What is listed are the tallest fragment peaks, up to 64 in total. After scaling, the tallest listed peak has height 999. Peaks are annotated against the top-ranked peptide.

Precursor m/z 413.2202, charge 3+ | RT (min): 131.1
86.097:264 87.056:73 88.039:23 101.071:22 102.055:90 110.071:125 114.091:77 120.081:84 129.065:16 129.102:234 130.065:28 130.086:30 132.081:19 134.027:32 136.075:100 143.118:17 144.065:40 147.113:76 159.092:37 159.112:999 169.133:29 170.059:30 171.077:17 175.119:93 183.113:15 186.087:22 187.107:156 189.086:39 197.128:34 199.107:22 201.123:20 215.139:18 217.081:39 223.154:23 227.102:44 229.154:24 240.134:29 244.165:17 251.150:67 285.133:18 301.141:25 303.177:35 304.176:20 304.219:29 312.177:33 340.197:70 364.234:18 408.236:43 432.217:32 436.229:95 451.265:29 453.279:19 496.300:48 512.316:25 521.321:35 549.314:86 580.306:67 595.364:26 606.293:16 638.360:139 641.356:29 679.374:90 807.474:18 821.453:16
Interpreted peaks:
- immonium L/I, 86.097
- immonium D, 88.039
- immonium E, 102.055
- immonium Y, 136.075
- a2, 159.112
- y1, 175.119
- b2, 187.107
- y5++, 340.197
- y3, 451.265
- y4, 580.306
- y5, 679.374
- y6, 807.474
Rank 1: SVDEKVELYR [secure, 98%]
Modified residues: none | Calculated mass: 1236.6350 Da | Mass error: +3.0 ppm | Matched intensity: 48% | Protein match: Cytochrome c oxidase subunit 4 (COX4I1, A0A2R8MBJ1) | Organism: Callithrix jacchus | Precursor neutral mass: 1236.639 Da

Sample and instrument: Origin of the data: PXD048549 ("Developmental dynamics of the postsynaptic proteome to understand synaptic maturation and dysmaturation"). Organisms in this study: Callithrix jacchus and Mus musculus. Conditions of this sample: health: normal; time: adult; extract: postsynaptic density fraction. Digest: trypsin. Mass spectrometer: Q Exactive HF-X. Fragmentation method: HCD.